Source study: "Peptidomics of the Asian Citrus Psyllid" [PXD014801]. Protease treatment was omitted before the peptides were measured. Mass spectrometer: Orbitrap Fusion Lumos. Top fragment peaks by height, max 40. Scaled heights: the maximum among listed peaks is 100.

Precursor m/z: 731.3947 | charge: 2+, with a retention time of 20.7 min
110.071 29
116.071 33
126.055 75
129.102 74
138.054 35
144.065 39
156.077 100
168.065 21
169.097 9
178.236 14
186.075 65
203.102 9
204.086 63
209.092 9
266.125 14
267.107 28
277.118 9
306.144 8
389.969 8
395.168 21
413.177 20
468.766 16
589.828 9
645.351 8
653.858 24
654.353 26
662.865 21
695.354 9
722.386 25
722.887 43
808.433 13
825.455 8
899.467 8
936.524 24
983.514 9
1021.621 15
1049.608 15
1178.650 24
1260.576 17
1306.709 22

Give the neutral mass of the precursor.
Evaluating 2 × (m/z − 1.00728) gives 1460.775 Da.

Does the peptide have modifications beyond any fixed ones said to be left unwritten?
No modification to report.

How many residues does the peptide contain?
It contains 12 residues.

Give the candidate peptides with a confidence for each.
PPRETNIKIEQH [99%]

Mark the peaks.
* 110.071 = H immonium
* 156.077 = y1
* 266.125 = y2-18
* 267.107 = y2-17
* 395.168 = y3-18
* 413.177 = y3
* 468.766 = b8^2
* 589.828 = b10^2
* 645.351 = b11-17^2
* 653.858 = b11^2
* 654.353 = y5
* 722.386 = p-18^2
* 808.433 = b7
* 936.524 = b8
* 1049.608 = b9
* 1178.650 = b10
* 1306.709 = b11

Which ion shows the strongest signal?
Ion: y1. m/z: 156.077. Corresponds to the last residue (H), charge 1+.